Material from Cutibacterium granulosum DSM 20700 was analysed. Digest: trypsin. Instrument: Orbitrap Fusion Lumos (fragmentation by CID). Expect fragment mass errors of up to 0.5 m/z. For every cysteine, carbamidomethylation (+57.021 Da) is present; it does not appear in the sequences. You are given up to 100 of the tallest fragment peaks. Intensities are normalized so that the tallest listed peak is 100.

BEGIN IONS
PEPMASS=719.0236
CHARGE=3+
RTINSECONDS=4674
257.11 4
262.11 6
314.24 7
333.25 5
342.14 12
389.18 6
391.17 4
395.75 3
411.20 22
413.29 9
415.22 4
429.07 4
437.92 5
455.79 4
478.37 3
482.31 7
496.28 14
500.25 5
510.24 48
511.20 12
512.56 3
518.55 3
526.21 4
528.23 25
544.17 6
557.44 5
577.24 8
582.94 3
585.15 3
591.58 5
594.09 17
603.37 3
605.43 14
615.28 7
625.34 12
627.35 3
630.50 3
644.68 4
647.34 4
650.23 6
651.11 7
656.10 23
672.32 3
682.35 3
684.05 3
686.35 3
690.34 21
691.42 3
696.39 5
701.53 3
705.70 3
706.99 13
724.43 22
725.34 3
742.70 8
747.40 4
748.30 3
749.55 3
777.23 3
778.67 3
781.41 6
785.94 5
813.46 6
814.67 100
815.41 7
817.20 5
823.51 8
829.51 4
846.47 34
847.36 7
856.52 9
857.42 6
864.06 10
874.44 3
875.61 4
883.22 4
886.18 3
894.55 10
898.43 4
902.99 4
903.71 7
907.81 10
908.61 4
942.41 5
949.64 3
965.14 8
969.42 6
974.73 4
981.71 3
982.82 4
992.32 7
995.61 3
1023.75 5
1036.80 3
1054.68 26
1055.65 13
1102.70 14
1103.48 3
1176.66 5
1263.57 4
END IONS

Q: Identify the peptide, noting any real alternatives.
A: [-17.0265]-QMVSVGSALIPFLEHDDASR
Match confidence: confident

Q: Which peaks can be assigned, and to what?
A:
- 814.67: y15^2+
- 510.24: b5-18
- 528.23: b5
- 411.20: b4-18
- 594.09: y10^2+
- 605.43: y17^3+
- 706.99: y12^2+
- 511.20: b5-18 isotope
- 342.14: b3
- 864.06: y16^2+
- 907.81: y17^2+
- 856.52: b9
- 742.70: y13^2+
- 314.24: a3
- 969.42: b10
- 262.11: y2
- 857.42: b9 isotope
- 333.25: y3
- 785.94: y14^2+
- 942.41: y8
- 672.32: b7

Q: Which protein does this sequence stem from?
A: DNA-directed RNA polymerase subunit beta (rpoB, U1GE03), residues 571 to 590.